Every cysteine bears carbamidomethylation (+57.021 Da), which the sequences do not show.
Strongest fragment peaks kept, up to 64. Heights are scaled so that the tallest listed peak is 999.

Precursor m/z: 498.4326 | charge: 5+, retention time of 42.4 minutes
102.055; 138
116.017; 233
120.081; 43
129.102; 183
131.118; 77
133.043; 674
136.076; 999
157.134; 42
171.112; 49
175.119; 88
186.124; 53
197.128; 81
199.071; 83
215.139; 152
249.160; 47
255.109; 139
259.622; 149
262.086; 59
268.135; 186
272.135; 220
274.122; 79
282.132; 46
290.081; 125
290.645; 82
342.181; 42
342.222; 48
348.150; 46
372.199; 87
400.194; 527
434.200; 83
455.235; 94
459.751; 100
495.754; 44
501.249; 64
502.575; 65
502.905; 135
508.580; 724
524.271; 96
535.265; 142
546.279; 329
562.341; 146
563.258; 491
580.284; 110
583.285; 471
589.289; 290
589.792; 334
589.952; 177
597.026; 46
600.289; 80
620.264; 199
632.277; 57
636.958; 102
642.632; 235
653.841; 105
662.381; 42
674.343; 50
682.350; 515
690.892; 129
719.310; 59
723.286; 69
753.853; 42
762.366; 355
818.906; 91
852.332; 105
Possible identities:
* DRQYCELCGKMENLLRCSR: 0.99
Calculated mass: 2487.1239 Da; Intensity explained: 68%; Backbone bonds with an ion: 12 of 18; From protein: Egl nine homolog 1 (EGLN1, Q9GZT9); Location: 17-35
Peak assignments:
y1: 175.12
y7 2+: 459.75
y8 2+: 524.27
y9 2+: 589.79
y10 2+: 653.84
y11 2+: 682.35
y11 3+: 455.24
y12 2+: 762.37
y12 3+: 508.58
y13 2+: 818.91
y13 3+: 546.28
y14 3+: 589.29
y15 3+: 642.63
b2: 272.14
b3: 400.19
b4: 563.26
b4 2+: 282.13
b5: 723.29
b6: 852.33
y5-NH3: 674.34
y12-NH3 2+: 753.85
b2-NH3: 255.11
a3: 372.20
a4: 535.27
internal-GK: 186.12
internal-CE-CO: 262.09
internal-LC: 274.12
internal-CE: 290.08
immonium E: 102.06
immonium C(cam): 133.04
immonium Y: 136.08

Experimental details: The material is from Homo sapiens. enzyme=trypsin. Fragmentation technique: HCD.